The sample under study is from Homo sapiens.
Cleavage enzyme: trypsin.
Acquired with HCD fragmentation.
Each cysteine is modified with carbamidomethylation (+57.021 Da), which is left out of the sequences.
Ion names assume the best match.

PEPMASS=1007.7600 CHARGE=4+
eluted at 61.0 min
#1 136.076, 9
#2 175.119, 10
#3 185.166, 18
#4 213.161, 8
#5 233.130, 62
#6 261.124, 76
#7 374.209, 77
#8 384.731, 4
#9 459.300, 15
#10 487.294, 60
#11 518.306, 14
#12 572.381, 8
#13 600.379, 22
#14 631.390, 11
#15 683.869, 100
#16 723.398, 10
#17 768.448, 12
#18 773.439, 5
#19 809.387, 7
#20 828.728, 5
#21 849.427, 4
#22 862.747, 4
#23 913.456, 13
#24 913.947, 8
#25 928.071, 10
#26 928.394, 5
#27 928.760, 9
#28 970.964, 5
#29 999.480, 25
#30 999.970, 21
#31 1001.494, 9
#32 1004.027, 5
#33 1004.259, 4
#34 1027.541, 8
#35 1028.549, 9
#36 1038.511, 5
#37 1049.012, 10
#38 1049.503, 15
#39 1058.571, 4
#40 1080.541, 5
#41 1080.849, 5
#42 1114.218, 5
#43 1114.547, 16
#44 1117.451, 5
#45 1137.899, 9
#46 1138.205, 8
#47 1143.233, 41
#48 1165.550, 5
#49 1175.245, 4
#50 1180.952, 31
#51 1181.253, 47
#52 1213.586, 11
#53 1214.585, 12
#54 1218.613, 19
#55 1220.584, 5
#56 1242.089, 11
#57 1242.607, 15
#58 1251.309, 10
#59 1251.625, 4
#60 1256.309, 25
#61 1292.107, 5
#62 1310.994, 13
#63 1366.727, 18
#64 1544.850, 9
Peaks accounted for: 175.119: y1 +R; 518.306: y5; 631.390: y6 +L; 768.448: y7 +H; 384.731: y7++; 1027.541: y9 +MQ; 1366.727: y12 +PEL; 683.869: y12++; 913.456: y16++; 970.964: y17++ +D; 999.480: y18++ +G; 1049.012: y19++ +V; 1114.547: y20++ +M; 1213.586: y22++ +PT; 809.387: y22+++; 1242.089: y23++ +G; 1080.541: y29+++; 1114.218: y30+++ +T; 1143.233: y31+++ +S; 1218.613: y33+++ +LI; 1256.309: y34+++ +L; 261.124: b2 +PY; 374.209: b3 +L; 487.294: b4 +L; 600.379: b5 +I; 723.398: b12++; 1544.850: b13 +V; 233.130: a2; 459.300: a4; 572.381: a5; 136.076: imm. Y; 1028.549: y9 isotope
Peptide candidates:
- PYLLISTQIRMEVGPTMVGDEQSDPELMQHLGASKR isolated at M+1, highly likely, 90%
PTMs: none
Theoretical neutral mass: 4026.0013 Da
Matched intensity: 70%
Bond coverage: 20 of 35
Protein: GTP cyclohydrolase 1 feedback regulatory protein (GCHFR, P30047)
Protein's organism: Homo sapiens
Precursor neutral mass: 4027.011 Da (M+1 peak)
Order not shown by the fragments: P1-Y2, Q8-E12, P15-T16, E21-D24, P25-L27, M28-Q29, G32-K35